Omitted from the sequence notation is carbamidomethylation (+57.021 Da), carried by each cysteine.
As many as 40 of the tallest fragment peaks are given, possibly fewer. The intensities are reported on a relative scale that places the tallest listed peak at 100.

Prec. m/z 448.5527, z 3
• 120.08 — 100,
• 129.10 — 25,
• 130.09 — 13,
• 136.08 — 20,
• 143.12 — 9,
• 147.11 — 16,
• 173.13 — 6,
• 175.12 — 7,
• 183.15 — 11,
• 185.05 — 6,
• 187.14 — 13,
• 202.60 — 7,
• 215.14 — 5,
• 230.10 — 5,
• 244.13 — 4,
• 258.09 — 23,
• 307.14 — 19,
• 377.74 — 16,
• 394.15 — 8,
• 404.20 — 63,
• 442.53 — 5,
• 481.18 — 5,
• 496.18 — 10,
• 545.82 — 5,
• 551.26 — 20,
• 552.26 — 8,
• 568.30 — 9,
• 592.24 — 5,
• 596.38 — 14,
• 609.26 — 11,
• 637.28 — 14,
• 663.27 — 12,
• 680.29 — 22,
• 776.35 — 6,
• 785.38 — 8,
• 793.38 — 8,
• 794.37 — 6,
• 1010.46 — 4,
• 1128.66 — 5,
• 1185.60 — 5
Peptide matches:
- DNEHLAIFPCK [99%]
Molecular formula: C59H90N16O18S; Calculated mass: 1342.6340 Da; Cleavages seen: 7 of 10; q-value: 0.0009; From protein: Eukaryotic translation initiation factor 5B (iffb-1, G5EGT7); Protein positions: 937-947; Species: Caenorhabditis elegans; Precursor neutral mass: 1342.636 Da
Peak assignments:
immonium F 120.08
y3 404.20
y1-H2O 129.10
internal-PC 258.09
b6 680.29
y4 551.26
y2 307.14
y1 147.11
y1-NH3 130.09
b6-NH3 663.27
b5 609.26
b4 496.18
b7 793.38
y3++ 202.60
b7-NH3 776.35
b5-NH3 592.24
internal-PC-CO 230.10

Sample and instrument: organism=Caenorhabditis elegans. Recorded for this sample: material: embryos; treatment: heat stress (26 °C); extract: GFP-Trap immunoprecipitation. The peptides come from proteins digested with trypsin. MS/MS on Orbitrap Exploris 480, fragmentation by HCD.